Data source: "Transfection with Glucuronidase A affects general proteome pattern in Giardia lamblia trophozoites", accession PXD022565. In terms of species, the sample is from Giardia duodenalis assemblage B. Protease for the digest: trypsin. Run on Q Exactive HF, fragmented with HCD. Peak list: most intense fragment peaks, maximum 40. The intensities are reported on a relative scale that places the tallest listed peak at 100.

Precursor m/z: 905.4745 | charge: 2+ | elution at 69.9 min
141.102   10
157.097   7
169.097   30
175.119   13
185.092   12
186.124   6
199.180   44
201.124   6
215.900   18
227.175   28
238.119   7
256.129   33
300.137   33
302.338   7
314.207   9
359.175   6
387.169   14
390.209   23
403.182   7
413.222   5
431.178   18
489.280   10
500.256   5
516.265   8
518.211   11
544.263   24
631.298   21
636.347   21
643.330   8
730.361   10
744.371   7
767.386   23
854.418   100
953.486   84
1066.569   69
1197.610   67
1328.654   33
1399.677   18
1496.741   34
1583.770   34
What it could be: {"LISPAMMLVSMFVSQR": 0.99}
Elemental formula: C80H136N20O21S3 | Calculated monoisotopic mass: 1808.9351 Da | Matched intensity: 89% | Cleavages seen: 13 of 15 | Neutral mass: 1808.934 Da | Order not shown by the fragments: S14-Q15
Annotated peaks: 854.418 y7, 953.486 y8, 1066.569 y9, 1197.610 y10, 199.180 a2, 1496.741 y13, 1583.770 y14, 256.129 internal-SPA, 1328.654 y11, 300.137 internal-PAM, 169.097 internal-PA, 227.175 b2, 544.263 internal-PAMML, 390.209 y3, 767.386 y6, 636.347 y5, 1399.677 y12, 431.178 internal-PAMM, 387.169 internal-SPAM, 175.119 y1, 185.092 internal-SP, 489.280 y4, 141.102 internal-PA-CO, 314.207 b3, 643.330 internal-PAMMLV, 238.119 internal-SPA-H2O, 744.371 b7, 157.097 internal-SP-CO, 201.124 internal-IS